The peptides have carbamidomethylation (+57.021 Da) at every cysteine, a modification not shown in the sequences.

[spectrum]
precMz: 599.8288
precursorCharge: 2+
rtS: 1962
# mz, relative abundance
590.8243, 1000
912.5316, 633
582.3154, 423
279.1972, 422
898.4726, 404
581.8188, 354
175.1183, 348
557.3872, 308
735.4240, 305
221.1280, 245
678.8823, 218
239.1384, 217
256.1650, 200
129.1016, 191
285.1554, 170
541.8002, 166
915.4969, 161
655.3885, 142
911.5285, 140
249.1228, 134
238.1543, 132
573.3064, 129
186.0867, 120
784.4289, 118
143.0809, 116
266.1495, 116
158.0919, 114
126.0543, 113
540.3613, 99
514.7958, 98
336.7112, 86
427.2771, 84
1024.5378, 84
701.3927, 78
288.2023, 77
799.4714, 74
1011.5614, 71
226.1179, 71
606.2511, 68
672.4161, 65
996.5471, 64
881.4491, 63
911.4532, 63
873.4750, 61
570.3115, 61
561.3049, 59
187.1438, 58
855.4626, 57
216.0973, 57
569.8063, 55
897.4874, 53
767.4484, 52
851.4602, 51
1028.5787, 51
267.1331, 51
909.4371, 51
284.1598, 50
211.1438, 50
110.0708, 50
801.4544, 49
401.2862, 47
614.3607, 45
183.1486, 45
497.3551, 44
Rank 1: [+42.0106]-QLNEDLRIR
Certainty: 75%
Measured neutral mass: 1197.643 Da
Assignments: 175.1183 -> y1 +R; 288.2023 -> y2 +I; 557.3872 -> y4 +LR; 279.1972 -> y4^2; 672.4161 -> y5 +D; 336.7112 -> y5^2; 801.4544 -> y6 +E; 915.4969 -> y7 +N; 1028.5787 -> y8 +L; 514.7958 -> y8^2; 284.1598 -> b2 +[+42.0106]-QL; 911.4532 -> b7; 1024.5378 -> b8 +I; 158.0919 -> y1-17; 427.2771 -> y3-17; 540.3613 -> y4-17; 655.3885 -> y5-17; 784.4289 -> y6-17; 897.4874 -> y7-18; 898.4726 -> y7-17; 1011.5614 -> y8-17; 266.1495 -> b2-18; 267.1331 -> b2-17; 143.0809 -> a1; 256.1650 -> a2; 996.5471 -> a8; 590.8243 -> precursor-18^2

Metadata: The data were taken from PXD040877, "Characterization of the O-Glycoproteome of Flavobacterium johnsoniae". organism=Flavobacterium johnsoniae UW101. Recorded for this sample: strain: UW101; extract: SDS-PAGE gel bands, trypsin digest. Digestion of the proteins employed trypsin. The peptides were measured on Orbitrap Fusion Lumos.